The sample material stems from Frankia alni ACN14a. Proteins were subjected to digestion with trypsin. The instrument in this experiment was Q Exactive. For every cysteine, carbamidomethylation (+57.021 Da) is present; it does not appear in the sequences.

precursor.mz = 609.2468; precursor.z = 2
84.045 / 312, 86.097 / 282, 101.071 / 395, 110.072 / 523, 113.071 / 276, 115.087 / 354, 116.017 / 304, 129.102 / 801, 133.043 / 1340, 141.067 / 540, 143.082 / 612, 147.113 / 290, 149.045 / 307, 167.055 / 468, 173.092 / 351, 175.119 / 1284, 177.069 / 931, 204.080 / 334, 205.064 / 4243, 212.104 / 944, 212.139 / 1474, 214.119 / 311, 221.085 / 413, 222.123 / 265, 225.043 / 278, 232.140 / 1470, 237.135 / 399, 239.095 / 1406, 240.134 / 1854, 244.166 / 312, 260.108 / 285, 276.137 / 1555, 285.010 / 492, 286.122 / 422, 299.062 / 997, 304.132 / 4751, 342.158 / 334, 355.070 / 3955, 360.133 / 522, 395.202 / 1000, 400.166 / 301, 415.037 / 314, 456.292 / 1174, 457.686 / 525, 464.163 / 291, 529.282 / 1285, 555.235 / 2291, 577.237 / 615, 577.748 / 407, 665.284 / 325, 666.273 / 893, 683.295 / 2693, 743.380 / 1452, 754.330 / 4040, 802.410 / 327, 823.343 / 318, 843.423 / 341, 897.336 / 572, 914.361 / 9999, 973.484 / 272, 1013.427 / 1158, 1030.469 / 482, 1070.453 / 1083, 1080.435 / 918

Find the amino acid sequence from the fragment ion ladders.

Precursor record: m/z 609.2468 | charge 2+ | neutral mass 1216.479 Da.

The y ions, taken from the C-terminus, build up from water plus a proton (19.018):
y1 175.119: +156.101 = R
y2 232.140: +57.021 = G
y3 395.202: +163.062 = Y
y4 555.235: +160.033 = C(+57.02)
y5 683.295: +128.060 = Q
y6 754.330: +71.035 = A
y7 914.361: +160.031 = C(+57.02)
y8 1013.427: +99.066 = V
y9 1070.453: +57.026 = G
Interval from the last y ion to the full peptide (MH+): 147.03 = M(+15.99)

The b series is read from the N-terminus and starts from a proton (1.007):
b2 205.064: +204.057 = possibly G + M(+15.99)
b3 304.132: +99.068 = V
b4 464.163: +160.031 = C(+57.02)

Match = M[Oxidation]GVCAQCYGR, mass (calc.) = 1216.479 Da.

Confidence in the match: 0.99
Assignments: 175.119 y1, 232.140 y2, 395.202 y3, 555.235 y4, 683.295 y5, 754.330 y6, 914.361 y7, 457.686 y7++, 1013.427 y8, 1070.453 y9, 205.064 b2, 304.132 b3, 464.163 b4, 666.273 y5-NH3, 897.336 y7-NH3, 141.067 b2-CH4SO, 240.134 b3-CH4SO, 286.122 b3-H2O, 400.166 b4-CH4SO, 177.069 a2, 276.137 a3, 260.108 VC internal, 360.133 CAQ internal, 84.045 Q-NH3 immonium, 101.071 Q immonium, 133.043 C(cam) immonium